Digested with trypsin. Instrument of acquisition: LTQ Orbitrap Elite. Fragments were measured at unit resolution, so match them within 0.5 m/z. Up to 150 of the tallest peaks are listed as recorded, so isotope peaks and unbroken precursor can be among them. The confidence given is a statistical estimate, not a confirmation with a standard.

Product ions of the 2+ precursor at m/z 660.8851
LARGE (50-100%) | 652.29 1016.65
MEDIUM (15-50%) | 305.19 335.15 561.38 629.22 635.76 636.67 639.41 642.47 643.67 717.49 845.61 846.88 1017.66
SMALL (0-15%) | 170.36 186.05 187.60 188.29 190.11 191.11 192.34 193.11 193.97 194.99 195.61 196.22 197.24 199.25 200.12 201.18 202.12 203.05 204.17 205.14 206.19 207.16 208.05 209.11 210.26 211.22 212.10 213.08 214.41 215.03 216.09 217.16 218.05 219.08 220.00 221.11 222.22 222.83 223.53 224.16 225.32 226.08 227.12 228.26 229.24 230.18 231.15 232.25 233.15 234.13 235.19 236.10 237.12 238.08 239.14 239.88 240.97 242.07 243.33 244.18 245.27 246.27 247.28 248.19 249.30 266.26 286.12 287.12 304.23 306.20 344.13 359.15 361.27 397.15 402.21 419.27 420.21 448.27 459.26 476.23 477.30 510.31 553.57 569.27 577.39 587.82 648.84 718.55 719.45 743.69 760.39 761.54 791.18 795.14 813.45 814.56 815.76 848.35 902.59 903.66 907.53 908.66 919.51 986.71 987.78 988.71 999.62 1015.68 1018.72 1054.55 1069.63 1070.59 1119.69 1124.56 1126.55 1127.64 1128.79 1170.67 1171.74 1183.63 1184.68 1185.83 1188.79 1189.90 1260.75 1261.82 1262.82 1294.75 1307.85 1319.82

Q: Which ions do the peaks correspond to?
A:
y2 +GK(+4): 208.05
y3 +P: 305.19
y4 +N: 419.27
y5 +G: 476.23
y8 +GVQ: 760.39
y10 +II: 986.71
b3 +R(+6)GD: 335.15
b4 +I: 448.27
b5 +I: 561.38
b7 +GV: 717.49
b8 +Q: 845.61
b9 +G: 902.59
b10 +N: 1016.65
b12 +PG: 1170.67
y4-NH3: 402.21
y5-NH3: 459.26
b10-NH3: 999.62
precursor-H2O^2+: 652.29
y5 isotope: 477.30
b7 isotope: 718.55
y8 isotope: 761.54
b9 isotope: 903.66
y10 isotope: 987.78
b10 isotope: 1017.66
b12 isotope: 1171.74

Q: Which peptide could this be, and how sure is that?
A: R(+6)GDIIGVQGNPGK(+4) - 99%

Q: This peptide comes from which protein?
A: Lysine--tRNA ligase (KARS1, Q15046), residues 178 to 190.

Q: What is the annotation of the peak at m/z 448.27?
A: The peak at m/z 448.27 is assigned to b4, which represents the first 4 residues (RGDI), charge 1+.

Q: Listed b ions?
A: b3, b4, b5, b7, b8, b9, b10 and b12.

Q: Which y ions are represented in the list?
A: y2, y3, y4, y5, y8 and y10.